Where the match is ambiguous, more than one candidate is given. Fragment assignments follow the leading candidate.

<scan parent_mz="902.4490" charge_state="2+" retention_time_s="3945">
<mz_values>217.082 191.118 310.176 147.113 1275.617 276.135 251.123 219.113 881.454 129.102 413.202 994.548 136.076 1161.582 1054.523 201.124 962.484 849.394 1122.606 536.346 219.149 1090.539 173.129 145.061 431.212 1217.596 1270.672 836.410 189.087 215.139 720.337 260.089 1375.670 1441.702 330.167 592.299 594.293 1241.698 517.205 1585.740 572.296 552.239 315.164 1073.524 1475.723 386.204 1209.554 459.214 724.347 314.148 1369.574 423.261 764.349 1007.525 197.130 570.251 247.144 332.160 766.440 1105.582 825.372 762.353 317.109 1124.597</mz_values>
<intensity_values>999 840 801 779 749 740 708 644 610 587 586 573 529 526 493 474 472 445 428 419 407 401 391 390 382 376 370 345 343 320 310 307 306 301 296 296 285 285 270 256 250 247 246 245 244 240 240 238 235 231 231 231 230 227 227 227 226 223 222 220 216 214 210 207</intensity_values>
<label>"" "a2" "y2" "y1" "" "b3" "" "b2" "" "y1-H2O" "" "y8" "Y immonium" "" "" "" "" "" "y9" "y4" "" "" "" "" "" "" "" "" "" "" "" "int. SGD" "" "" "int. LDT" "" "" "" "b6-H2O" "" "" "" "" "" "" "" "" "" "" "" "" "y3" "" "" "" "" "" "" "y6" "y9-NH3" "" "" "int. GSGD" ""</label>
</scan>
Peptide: FAGSGDFQLDTELLYK (prob. 99%)
Formula: C83H122N18O27; Precursor error: +6.0 ppm; Bonds covered: 9 of 15; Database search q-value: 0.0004

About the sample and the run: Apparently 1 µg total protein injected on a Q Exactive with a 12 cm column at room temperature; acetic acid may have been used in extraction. Proteins were subjected to digestion with trypsin. How were the ions fragmented? By HCD.